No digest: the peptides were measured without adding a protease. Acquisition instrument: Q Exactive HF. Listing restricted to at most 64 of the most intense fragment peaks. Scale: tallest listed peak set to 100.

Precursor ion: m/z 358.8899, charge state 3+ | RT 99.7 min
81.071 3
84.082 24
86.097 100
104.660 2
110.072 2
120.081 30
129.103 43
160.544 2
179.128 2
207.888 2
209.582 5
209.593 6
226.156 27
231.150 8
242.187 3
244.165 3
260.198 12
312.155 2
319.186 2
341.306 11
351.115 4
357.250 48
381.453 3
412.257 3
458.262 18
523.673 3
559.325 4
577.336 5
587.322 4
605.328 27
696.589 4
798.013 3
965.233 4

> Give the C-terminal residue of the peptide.
L/I = leucine or isoleucine.

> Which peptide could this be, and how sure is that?
KLTDFLPKL
Est. probability: 99%
Close rivals: none

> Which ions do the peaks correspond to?
y_2 at 260.198, y_3 at 357.250, y_3++ at 179.128, b_2 at 242.187, b_4 at 458.262, b_5 at 605.328, b_5-H2O at 587.322, a_5 at 577.336, internal PK at 226.156, imm(K-NH3) at 84.082, imm(L/I) at 86.097, imm(F) at 120.081

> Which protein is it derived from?
Ubiquitin carboxyl-terminal hydrolase 25 (USP25, Q9UHP3), residues 1004 to 1012.

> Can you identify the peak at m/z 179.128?
The peak at m/z 179.128 is the ion y_3++, which here means the last 3 residues (PKL), charge 2+.

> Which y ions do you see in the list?
y2 and y3.

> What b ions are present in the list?
b2, b4 and b5.